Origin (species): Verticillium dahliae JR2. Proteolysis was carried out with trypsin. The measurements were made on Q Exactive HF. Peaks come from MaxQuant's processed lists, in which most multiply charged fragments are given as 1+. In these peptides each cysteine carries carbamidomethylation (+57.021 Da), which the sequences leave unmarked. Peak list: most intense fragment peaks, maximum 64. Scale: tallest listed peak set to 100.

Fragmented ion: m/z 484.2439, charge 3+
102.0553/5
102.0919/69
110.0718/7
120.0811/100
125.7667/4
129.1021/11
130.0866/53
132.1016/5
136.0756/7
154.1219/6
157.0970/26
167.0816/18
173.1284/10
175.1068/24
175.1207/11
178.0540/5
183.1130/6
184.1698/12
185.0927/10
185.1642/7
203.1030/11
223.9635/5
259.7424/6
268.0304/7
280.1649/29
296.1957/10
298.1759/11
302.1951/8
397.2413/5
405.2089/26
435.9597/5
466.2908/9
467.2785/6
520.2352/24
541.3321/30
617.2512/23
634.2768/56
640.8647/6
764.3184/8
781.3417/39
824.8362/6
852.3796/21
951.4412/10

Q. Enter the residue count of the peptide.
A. 13 residues long.

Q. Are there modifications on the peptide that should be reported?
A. Nope.

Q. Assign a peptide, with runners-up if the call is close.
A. TTPSIVAFNDTER (confident, 99%)

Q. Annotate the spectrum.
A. 102.0553 [imm(E)], 120.0811 [imm(F)], 175.1068 [a2], 175.1207 [y1], 185.0927 [b2-H2O], 203.1030 [b2], 280.1649 [internal PSI-H2O], 298.1759 [internal PSI], 397.2413 [internal PSIV], 405.2089 [y3], 520.2352 [y4], 617.2512 [y5-NH3], 634.2768 [y5], 764.3184 [y6-NH3], 781.3417 [y6], 852.3796 [y7], 951.4412 [y8]

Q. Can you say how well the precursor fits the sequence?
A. The calculated value is m/z 484.2439, and the resulting error is -0.1 ppm.

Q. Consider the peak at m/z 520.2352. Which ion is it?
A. m/z 520.2352: y4, the last 4 residues (DTER), charge 1+.

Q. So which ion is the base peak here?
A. The ion observed at m/z 120.0811 is imm(F). It represents the immonium ion of phenylalanine.